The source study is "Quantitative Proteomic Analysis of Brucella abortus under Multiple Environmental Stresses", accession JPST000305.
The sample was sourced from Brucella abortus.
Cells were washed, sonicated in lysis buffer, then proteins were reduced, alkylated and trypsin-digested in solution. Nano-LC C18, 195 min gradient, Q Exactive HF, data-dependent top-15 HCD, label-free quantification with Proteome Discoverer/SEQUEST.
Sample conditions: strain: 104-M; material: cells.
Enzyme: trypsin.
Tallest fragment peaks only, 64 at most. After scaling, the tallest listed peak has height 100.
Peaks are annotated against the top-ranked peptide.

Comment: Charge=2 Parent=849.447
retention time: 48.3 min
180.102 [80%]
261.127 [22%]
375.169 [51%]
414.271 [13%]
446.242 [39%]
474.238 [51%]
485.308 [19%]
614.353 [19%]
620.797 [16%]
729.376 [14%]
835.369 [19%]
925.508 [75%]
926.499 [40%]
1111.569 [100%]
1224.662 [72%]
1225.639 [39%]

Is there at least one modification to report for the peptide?
Yes, the peptide carries oxidation on M2.

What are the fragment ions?
m/z 1111.569: y11
m/z 925.508: y9
m/z 1224.662: y12
m/z 474.238: b4
m/z 375.169: b3
m/z 446.242: a4
m/z 261.127: b2
m/z 485.308: y5
m/z 614.353: y6
m/z 729.376: y7
m/z 414.271: y4

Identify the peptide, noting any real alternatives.
IM(ox)NVIGEPVDEAGPIK
How sure: very high, 99%
Could also be: nothing close

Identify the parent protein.
ATP synthase subunit beta (atpD, Q57B88), residues 137 to 152.